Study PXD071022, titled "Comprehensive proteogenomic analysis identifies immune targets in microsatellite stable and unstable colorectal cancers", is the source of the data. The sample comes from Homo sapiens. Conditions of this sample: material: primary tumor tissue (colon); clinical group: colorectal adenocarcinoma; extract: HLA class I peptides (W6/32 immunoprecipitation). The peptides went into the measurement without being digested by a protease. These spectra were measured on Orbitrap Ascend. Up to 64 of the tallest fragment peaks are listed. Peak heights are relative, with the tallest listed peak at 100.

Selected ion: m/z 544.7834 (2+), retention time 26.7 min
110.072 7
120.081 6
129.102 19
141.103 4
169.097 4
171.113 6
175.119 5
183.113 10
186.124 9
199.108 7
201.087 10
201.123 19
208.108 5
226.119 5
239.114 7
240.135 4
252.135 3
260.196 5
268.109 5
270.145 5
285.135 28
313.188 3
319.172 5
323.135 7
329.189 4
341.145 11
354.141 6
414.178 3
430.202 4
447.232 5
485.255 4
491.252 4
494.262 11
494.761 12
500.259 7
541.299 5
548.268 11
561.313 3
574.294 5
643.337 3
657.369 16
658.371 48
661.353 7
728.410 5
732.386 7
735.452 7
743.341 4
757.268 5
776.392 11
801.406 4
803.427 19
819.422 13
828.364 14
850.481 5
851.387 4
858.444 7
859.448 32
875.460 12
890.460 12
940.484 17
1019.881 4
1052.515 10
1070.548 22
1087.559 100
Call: TPASAISNKEA (prob. 0.99)
Modified residues: none; Precursor mass error: +1.2 ppm; Share of listed intensity explained: 20%; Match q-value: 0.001; Taxon: Homo sapiens; Neutral mass: 1087.552 Da; Stretches of unproven order: S7-E10
Fragment annotation: y5 (548.268), y6 (661.353), y7 (732.386), y8 (819.422), y9 (890.460), y10^2 (494.262), b2 (199.108), b3 (270.145), b6 (541.299), b10^2 (500.259), y2-H2O (201.087), y6-H2O (643.337), y8-H2O (801.406), y10-H2O^2 (485.255), b3-H2O (252.135), b10-H2O^2 (491.252), a2 (171.113), y10^2 13C (494.761)
Looks chimeric with: FHEQTGQKL (2+, m/z 544.28): y2 (260.196), b2 (285.135), b3 (414.178), y7 (803.427), b7 (828.364), y8 (940.484)